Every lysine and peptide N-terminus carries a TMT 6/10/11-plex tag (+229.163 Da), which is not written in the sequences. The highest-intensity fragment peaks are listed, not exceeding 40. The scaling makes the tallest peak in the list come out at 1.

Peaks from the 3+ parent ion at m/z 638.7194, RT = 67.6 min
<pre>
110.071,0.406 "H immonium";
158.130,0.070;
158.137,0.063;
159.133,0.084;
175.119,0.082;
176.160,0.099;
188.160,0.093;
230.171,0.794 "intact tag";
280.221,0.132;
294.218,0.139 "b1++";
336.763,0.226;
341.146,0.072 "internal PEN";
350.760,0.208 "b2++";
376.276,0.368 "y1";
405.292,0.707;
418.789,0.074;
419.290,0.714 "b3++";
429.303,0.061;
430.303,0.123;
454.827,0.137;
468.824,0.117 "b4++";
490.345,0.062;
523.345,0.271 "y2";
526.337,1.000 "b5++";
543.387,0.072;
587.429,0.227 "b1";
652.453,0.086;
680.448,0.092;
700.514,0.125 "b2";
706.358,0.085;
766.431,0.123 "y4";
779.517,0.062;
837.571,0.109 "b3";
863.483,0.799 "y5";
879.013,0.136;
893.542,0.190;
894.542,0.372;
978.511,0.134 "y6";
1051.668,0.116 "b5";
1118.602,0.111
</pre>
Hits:
- KLHVDPENFK | 99%
Formula: C80[13C]12H147N18[15N]3O22 | Precursor mass error: +1.1 ppm | Bonds covered: 8 of 9 | Residues whose order the peaks leave open: E7-N8

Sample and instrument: The sample was obtained from Homo sapiens. The study asks how homozygous knockout of HBB in the human erythroid progenitor cell line HUDEP2 leads to up-regulation of HBG1/2 (fetal globin). Wild-type and HBB-knockout cells (three biological replicates each) were compared by ATAC-seq, RNA-seq, TMT-labelled proteomics and TiO2-enriched phosphoproteomics. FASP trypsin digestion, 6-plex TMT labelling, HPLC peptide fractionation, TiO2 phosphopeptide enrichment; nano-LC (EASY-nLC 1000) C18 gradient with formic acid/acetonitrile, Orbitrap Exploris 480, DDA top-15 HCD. Sample details: strain: HUDEP2; material: cells; mixed conditions: wild type and HBB knockout. Proteins were digested with trypsin. The peptide ions were fragmented by HCD.